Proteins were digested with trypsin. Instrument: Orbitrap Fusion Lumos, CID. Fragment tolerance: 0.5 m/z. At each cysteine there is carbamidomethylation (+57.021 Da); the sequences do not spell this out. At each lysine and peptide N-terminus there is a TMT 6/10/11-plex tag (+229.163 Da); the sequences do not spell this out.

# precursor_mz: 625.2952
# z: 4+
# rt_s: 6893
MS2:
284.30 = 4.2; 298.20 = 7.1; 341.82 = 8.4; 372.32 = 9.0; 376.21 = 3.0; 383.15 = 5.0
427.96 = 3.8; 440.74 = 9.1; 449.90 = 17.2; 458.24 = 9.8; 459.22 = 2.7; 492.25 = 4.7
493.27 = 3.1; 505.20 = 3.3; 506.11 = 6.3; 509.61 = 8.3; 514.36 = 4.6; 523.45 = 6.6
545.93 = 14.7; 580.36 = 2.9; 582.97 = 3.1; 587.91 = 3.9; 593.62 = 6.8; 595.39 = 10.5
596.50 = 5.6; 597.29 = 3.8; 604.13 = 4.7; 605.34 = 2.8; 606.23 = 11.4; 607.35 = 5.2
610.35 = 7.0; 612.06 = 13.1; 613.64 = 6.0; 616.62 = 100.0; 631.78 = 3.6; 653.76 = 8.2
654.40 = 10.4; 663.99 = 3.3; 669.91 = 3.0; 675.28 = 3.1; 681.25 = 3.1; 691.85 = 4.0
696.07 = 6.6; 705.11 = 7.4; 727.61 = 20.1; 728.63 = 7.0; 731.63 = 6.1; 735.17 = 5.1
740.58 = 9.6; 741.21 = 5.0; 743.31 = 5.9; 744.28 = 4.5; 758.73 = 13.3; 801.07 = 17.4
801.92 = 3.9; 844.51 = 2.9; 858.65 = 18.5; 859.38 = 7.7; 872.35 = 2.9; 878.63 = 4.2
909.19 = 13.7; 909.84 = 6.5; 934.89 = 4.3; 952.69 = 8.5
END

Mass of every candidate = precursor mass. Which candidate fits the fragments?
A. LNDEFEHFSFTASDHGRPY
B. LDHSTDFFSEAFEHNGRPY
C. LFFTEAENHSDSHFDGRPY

Candidate B, LDHSTDFFSEAFEHNGRPY. b and y ions matched: 8 for A, 26 for B and 7 for C.

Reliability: high
Explained peaks:
- 492.25: y4
- 606.23: y5
- 743.31: y6
- 372.32: y6^2
- 872.35: y7
- 545.93: y9^2
- 610.35: y10^2
- 653.76: y11^2
- 727.61: y12^2
- 801.07: y13^2
- 858.65: y14^2
- 909.19: y15^2
- 952.69: y16^2
- 458.24: b2
- 595.39: b3
- 341.82: b4^2
- 449.90: b6^2
- 740.58: b11^2
- 459.22: b2+i
- 607.35: y5+i